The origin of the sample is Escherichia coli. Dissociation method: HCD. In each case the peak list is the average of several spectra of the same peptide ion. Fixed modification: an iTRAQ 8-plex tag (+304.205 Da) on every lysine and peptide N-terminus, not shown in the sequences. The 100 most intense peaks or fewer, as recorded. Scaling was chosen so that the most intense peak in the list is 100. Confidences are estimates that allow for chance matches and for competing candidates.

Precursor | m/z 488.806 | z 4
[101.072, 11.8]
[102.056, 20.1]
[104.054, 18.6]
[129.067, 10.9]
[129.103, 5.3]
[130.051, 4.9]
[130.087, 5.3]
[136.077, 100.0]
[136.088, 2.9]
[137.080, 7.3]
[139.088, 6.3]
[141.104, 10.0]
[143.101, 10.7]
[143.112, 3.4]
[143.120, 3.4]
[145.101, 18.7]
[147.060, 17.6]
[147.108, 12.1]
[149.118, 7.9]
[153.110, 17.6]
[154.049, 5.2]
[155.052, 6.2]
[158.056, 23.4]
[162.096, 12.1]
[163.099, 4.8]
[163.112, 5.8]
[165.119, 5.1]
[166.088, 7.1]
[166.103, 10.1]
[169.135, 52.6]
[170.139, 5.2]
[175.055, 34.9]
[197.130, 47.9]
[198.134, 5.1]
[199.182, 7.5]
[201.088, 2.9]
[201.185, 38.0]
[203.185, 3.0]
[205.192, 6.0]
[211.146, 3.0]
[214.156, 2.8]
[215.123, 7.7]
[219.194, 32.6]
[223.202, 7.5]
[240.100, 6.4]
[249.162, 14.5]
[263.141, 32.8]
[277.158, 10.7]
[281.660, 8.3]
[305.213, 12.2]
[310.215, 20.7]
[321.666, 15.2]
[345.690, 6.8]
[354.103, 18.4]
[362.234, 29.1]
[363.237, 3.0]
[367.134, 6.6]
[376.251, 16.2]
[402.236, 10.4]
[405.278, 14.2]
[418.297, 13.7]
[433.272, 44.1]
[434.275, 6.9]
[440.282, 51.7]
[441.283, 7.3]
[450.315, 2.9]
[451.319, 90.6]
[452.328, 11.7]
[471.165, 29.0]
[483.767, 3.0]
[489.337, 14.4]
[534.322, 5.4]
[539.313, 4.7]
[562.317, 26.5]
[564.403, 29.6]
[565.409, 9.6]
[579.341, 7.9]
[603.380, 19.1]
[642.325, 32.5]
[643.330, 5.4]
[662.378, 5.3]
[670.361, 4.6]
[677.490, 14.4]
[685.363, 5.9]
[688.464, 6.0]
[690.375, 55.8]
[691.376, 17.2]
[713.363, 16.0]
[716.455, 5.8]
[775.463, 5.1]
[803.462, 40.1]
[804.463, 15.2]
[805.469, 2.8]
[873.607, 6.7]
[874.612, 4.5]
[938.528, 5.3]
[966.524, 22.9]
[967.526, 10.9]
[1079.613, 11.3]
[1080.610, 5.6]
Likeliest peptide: GAEQIYIPVLIK
Chance of being right: 0.99
Other contenders: n/a
Modifications: only the fixed ones | Elemental formula: C78[13C]14H154N20[15N]2O23 | Share of listed intensity explained: 43% | Organism: Escherichia coli | Order taken from the database: P8-V9
Marked peaks:
101.072  imm. Q
102.056  imm. E
136.077  imm. Y
137.080  imm. Y+i
305.213  whole tag
310.215  internal IPV
362.234  b1
363.237  b1+i
405.278  a2
433.272  b2
434.275  b2+i
451.319  y1
452.328  y1+i
534.322  a3
562.317  b3
564.403  y2
565.409  y2+i
662.378  a4
677.490  y3
690.375  b4
691.376  b4+i
775.463  a5
803.462  b5
804.463  b5+i
805.469  b5+2i
873.607  y5
874.612  y5+i
938.528  a6
966.524  b6
967.526  b6+i
1079.613  b7
1080.610  b7+i